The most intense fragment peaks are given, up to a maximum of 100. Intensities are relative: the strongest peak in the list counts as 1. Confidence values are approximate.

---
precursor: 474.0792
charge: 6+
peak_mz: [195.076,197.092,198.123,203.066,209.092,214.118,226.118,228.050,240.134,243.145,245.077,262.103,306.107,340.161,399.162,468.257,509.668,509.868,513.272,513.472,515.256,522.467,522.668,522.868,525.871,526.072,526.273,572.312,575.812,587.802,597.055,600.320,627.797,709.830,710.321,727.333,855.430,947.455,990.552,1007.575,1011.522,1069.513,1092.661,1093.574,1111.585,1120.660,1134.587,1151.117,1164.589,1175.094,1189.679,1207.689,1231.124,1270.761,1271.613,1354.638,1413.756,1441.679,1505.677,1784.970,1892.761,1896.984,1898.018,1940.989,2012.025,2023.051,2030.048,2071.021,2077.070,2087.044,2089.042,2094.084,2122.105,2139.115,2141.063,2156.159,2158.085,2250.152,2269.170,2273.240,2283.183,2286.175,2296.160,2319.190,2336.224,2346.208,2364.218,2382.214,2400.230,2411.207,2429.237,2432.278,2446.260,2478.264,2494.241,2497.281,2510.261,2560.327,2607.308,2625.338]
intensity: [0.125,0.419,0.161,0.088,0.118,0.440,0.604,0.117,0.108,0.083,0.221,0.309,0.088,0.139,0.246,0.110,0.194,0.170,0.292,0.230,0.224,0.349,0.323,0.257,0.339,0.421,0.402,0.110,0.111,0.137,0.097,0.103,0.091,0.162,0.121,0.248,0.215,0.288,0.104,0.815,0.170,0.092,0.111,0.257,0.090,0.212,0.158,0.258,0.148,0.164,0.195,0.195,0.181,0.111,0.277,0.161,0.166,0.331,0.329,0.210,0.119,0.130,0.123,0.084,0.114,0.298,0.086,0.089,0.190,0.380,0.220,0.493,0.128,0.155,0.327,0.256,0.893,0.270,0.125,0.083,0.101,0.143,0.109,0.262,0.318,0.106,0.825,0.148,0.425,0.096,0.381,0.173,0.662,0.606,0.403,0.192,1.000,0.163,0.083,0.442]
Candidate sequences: {"VNPQNKAARLQISM[Oxidation]C[Carbamidomethyl]QKKAKEHNE isolated at M+1": "60%", "VNPQN[Deamidated]KAARLQISM[Oxidation]C[Carbamidomethyl]QKKAKEHNE": "25%", "VNPQ[Deamidated]NKAARLQISM[Oxidation]C[Carbamidomethyl]QKKAKEHNE": "5%", "VNPQNKAARLQ[Deamidated]ISM[Oxidation]C[Carbamidomethyl]QKKAKEHNE": "5%"}
The extra dalton could be deamidation or an isotope peak.
Taxon: Homo sapiens | Observed mass: 2838.432 Da (M+1 peak)
Labelled peaks (first sequence): y21-H2O at 2510.261; y18 at 2158.085; b18-H2O at 2094.084; y22 at 2625.338; b2 at 214.118; y20 at 2400.230; b2-NH3 at 197.092; y17 at 2087.044; y12-CH4SO at 1441.679; y12 at 1505.677; y18-NH3 at 2141.063; y20-CH4SO at 2336.224; y2 at 262.103; y17-CH4SO at 2023.051; y10 at 1271.613; y9-H2O at 1093.574; y6 at 727.333; y3 at 399.162; y2-NH3 at 245.077; y7 at 855.430; b22-NH3 at 2560.327; y11(2+) at 709.830; y19-H2O(2+) at 1134.587; y20-H2O at 2382.214; y19 at 2286.175; int. NPQ at 340.161; int. PQNK at 468.257; y10-NH3(2+) at 627.797; y9 at 1111.585; y22-H2O at 2607.308

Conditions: Sample origin: Homo sapiens. Proteolytic enzyme: Glu-C. Source instrument: Q Exactive. The software merged each recognised isotope cluster into one peak at charge 1.